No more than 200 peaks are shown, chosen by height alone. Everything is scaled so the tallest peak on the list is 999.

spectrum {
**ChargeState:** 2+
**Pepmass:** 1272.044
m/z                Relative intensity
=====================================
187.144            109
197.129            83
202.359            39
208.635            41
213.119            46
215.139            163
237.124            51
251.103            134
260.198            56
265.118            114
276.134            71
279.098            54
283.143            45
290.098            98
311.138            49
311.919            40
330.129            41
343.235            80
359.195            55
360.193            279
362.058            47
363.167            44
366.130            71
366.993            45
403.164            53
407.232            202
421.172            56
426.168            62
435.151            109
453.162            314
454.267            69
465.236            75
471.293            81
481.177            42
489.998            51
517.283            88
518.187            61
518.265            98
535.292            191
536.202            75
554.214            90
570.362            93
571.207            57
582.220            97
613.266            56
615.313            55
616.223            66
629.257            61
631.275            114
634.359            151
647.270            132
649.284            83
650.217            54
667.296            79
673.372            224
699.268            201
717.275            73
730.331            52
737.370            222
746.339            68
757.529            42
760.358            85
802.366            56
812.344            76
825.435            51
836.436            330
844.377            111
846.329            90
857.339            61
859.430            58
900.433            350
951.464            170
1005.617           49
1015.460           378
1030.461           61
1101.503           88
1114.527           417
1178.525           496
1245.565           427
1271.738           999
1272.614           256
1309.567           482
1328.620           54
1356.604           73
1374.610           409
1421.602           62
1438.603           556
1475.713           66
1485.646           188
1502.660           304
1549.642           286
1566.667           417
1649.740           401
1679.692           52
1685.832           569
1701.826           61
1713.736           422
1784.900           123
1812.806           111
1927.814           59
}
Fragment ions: 260.198 -> y2+; 407.232 -> y3+; 535.292 -> y4+; 634.359 -> y5+; 737.370 -> y6+; 900.433 -> y7+; 1015.460 -> y8+; 1178.525 -> y9+; 1309.567 -> y10+; 1438.603 -> y11+; 1566.667 -> y12+; 1713.736 -> y13+; 215.139 -> b2+; 465.236 -> b4+; 667.296 -> b6+; 343.235 -> y3-CH4SO+; 471.293 -> y4-CH4SO+; 517.283 -> y4-H2O+; 518.265 -> y4-NH3+; 570.362 -> y5-CH4SO+; 673.372 -> y6-CH4SO+; 836.436 -> y7-CH4SO+; 951.464 -> y8-CH4SO+; 1114.527 -> y9-CH4SO+; 1245.565 -> y10-CH4SO+; 1374.610 -> y11-CH4SO+; 1502.660 -> y12-CH4SO+; 1549.642 -> y12-NH3+; 1649.740 -> y13-CH4SO+; 1812.806 -> y14-CH4SO+; 197.129 -> b2-H2O+; 360.193 -> b3-H2O+; 649.284 -> b6-H2O+; 812.344 -> b7-H2O+; 187.144 -> a2+; 290.098 -> int SSD; 366.130 -> int SDY; 426.168 -> int DYF; 453.162 -> int YSSD; 481.177 -> int DYCV
Potential peptides:
* ITYSSDYFQEMYDYCVQM[Oxidation]IK: 99%
Mods: oxidation on M18
Bonds covered: 15 of 19
Protein match: Glutamate--tRNA ligase, cytoplasmic (GUS1, P46655)
Position in protein: 270-289
Neutral mass: 2542.073 Da

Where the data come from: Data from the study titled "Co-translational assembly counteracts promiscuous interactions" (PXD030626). The biological source of the sample is Saccharomyces cerevisiae. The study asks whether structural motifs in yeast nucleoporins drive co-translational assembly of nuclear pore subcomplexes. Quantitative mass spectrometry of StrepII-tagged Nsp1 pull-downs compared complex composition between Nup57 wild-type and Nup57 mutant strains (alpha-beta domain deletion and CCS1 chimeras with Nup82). Sample conditions: material: affinity pull-down eluate. The sample was digested using trypsin. Note that the instrument was Orbitrap Fusion Lumos. The peak lists were processed by MaxQuant, which moves fragments of known charge to their 1+ m/z.